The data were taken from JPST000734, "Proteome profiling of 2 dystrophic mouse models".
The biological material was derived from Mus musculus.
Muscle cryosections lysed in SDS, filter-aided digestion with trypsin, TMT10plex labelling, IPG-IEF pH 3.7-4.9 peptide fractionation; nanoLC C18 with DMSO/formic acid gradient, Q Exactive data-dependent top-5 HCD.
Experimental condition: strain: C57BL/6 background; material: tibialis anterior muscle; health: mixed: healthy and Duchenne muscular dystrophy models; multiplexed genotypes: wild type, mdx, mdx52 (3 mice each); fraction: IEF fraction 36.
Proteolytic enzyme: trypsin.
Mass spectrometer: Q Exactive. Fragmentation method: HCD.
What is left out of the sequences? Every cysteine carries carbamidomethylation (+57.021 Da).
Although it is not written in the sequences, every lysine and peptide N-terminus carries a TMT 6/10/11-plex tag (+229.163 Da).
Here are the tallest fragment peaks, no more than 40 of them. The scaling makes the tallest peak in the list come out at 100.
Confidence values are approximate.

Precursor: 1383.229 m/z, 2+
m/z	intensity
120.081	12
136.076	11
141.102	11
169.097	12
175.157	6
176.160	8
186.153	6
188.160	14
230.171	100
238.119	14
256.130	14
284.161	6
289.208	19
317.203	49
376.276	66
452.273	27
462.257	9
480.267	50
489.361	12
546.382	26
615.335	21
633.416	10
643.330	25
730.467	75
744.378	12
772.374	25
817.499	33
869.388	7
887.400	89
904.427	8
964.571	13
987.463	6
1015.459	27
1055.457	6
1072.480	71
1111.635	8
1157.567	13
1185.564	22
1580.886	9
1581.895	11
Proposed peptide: SYYEDQGIPASITFFSPSGLK
ID confidence: 99%
Chemical formula: C123[13C]8H195N25[15N]2O38; Calculated mass: 2764.4365 Da; Bond coverage: 16 of 20; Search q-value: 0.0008; From protein: Uroporphyrinogen-III synthase (Uros, P51163); Residues: 182-202; Species: Mus musculus; Measured neutral mass: 2764.443 Da
Annotated peaks:
120.081	12	imm F
136.076	11	imm Y
141.102	11	PA-CO internal
169.097	12	PA internal
175.157	6	unknown
176.160	8	unknown
186.153	6	unknown
188.160	14	unknown
230.171	100	whole tag
238.119	14	PAS-H2O internal
256.130	14	PAS internal
284.161	6	unknown
289.208	19	a1
317.203	49	b1
376.276	66	y1
452.273	27	a2
462.257	9	b2-H2O
480.267	50	b2
489.361	12	y2
546.382	26	y3
615.335	21	a3
633.416	10	y4
643.330	25	b3
730.467	75	y5
744.378	12	a4
772.374	25	b4
817.499	33	y6
869.388	7	b5-H2O
887.400	89	b5
904.427	8	unknown
964.571	13	y7
987.463	6	a6
1015.459	27	b6
1055.457	6	b7-NH3
1072.480	71	b7
1111.635	8	y8
1157.567	13	a8
1185.564	22	b8
1580.886	9	y13
1581.895	11	y13 iso1